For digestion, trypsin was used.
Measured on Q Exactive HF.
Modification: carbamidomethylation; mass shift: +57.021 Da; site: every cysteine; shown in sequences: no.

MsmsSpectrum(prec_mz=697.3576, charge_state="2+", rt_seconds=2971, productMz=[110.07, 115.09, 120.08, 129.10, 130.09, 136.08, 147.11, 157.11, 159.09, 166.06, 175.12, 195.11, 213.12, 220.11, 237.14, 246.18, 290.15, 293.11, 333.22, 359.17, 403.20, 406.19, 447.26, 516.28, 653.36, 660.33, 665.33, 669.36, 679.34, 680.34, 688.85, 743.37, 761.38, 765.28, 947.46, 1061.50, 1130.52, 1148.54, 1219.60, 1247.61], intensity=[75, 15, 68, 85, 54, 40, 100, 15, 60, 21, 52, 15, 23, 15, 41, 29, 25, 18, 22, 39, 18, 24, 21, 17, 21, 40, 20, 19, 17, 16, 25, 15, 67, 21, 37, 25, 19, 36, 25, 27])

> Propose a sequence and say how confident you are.
RSDTSLTWNSVK
Conf.: near certain

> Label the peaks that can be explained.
[(129.10, "y1-H2O+"), (130.09, "y1-NH3+"), (147.11, "y1+"), (159.09, "W immonium"), (246.18, "y2+"), (333.22, "y3+"), (359.17, "b3+"), (447.26, "y4+"), (660.33, "b6+"), (688.85, "prec-NH3++"), (743.37, "b7-H2O+"), (761.38, "b7+"), (947.46, "b8+"), (1061.50, "b9+"), (1130.52, "b10-H2O+"), (1148.54, "b10+"), (1219.60, "y11-H2O+"), (1247.61, "b11+")]